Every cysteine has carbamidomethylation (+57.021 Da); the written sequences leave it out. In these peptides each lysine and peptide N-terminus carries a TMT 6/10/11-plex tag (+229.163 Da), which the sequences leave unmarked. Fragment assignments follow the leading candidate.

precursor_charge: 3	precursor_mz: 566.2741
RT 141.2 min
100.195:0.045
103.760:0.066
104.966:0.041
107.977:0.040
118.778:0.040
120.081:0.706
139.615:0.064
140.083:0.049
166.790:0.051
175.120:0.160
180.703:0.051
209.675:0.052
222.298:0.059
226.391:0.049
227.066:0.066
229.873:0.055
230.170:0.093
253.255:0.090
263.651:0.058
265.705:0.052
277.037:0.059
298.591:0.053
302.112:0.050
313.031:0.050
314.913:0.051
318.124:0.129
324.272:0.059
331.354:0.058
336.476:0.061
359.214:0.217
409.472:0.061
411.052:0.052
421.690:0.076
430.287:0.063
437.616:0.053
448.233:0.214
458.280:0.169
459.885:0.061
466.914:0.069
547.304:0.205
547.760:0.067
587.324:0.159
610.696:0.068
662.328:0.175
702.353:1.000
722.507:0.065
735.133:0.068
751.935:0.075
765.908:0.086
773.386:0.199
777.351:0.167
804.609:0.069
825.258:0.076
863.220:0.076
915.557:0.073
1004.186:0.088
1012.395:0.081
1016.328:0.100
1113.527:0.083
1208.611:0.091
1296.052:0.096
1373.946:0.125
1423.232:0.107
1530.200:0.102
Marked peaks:
* 175.120 = y1
* 448.233 = y3
* 547.304 = y4
* 662.328 = y5
* 777.351 = y6
* 359.214 = b1
* 458.280 = b2
* 587.324 = b3
* 702.353 = b4
* 773.386 = b5
* 318.124 = y2-NH3
* 430.287 = a2
* 120.081 = F immonium
* 230.170 = cleaved tag
Likeliest peptide: EVEDAFDDVICR - secure, 99%
Mods: only the fixed ones
Calculated mass: 1695.7977 Da
Intensity explained: 52%
Backbone bonds with an ion: 10 of 11
Taxon: Mytilus galloprovincialis
Observed mass: 1695.800 Da

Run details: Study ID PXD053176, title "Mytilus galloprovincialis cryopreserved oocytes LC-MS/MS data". The biological source of the sample is Mytilus galloprovincialis. The study tests how two cryoprotectants, dimethyl sulfoxide and ethylene glycol, affect Mediterranean mussel oocytes, either alone with flash freezing or followed by monitored slow freezing, against seawater controls. Oocytes from four females were split into five treatments. The 20 samples were TMT-labelled and pooled, so each run holds a mix of conditions. The sample: material: oocytes; multiplexed conditions: seawater control, DMSO 1.5 M, ethylene glycol 1.5 M, each cryoprotectant with flash freezing or monitored slow freezing; fraction: 1. Proteolysis: trypsin. Spectra from LTQ Orbitrap Elite.